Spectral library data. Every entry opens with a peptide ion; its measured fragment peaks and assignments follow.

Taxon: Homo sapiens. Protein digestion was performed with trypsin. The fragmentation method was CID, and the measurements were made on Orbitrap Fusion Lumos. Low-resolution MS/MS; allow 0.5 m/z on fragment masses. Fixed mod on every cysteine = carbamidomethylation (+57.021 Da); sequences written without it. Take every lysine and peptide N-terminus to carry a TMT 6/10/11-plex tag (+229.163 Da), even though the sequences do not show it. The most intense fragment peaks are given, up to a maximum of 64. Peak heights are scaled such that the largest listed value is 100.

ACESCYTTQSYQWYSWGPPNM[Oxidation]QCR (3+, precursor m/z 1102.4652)
459.64 19 y7 2+
460.34 10
700.44 9
709.61 7
759.42 10
781.99 12
790.87 5
799.52 8 y12 2+
821.43 6 y6
837.23 6 b5
854.56 8 y13-H2O 2+
872.54 9
877.67 8
918.44 88 y7
919.45 37 y7 isotope
920.45 6
939.18 10 b13-H2O 2+
947.89 48 b13 2+
948.49 64
975.45 100 y8
976.49 49 y8 isotope
988.83 8 y15 2+
1000.46 14 b6
1001.39 7 b6 isotope
1020.72 6
1029.74 49 b14 2+
1030.42 5
1052.65 5 y16 2+
1057.55 8
1058.64 10
1063.89 5 b15-H2O 2+
1064.50 12
1070.32 10
1071.01 10
1072.82 9 b15 2+
1073.51 13
1075.83 9
1081.41 13
1084.63 7
1085.62 8
1142.56 5
1143.44 5
1157.34 44 b16-H2O 2+
1161.52 17 y9
1162.56 11 y9 isotope
1185.77 41 b17-H2O 2+
1186.49 10
1194.84 49 b17 2+
1202.53 11 b8
1203.54 7 b8 isotope
1248.54 33 y10
1249.52 29 y10 isotope
1330.56 23 b9
1331.58 17 b9 isotope
1411.65 11 y11
1412.60 5 y11 isotope
1417.66 7 b10
1418.49 6 b10 isotope
1422.52 5
1580.60 21 b11
1581.69 14 b11 isotope
1597.73 5 y12
1708.64 15 b12
1709.78 13 b12 isotope
Confidence: 99%

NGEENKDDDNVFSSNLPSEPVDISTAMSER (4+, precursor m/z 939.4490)
391.22 4 y3
522.20 3 y4
593.29 4 y5
603.55 6 y11 2+
641.83 2
694.33 5 y6
696.90 3
702.75 2
704.38 2
734.70 2
738.41 3 b9 2+
741.43 2
746.61 87 b16 3+
750.85 4
760.06 29 y14 2+
760.96 3
781.35 13 y7
782.41 4 y7 isotope
817.08 4
844.30 3
845.09 23 b11 2+
845.80 3
851.20 3
862.65 2
873.84 2
883.60 2
894.40 3 y8
909.52 3
916.51 8
918.75 18 b12 2+
930.75 4
948.46 6
962.02 2
986.64 3
992.36 13 y9-NH3
1009.55 6 y9
1021.51 6
1049.13 8
1061.69 3
1062.76 13 b15 2+
1063.59 3
1067.18 3
1072.83 20
1073.44 3
1078.96 5
1110.71 3
1119.35 100 b16 2+
1120.58 3
1121.69 3
1122.57 5
1128.67 2
1205.65 18 y11
1206.62 11 y11 isotope
1211.64 4
1260.67 2
1275.93 29 b19 2+
1276.74 7
1374.66 2
1431.73 6
1502.68 2
1518.74 13 y14
1519.81 9 y14 isotope
1520.71 3
1724.86 2
Confidence: 99%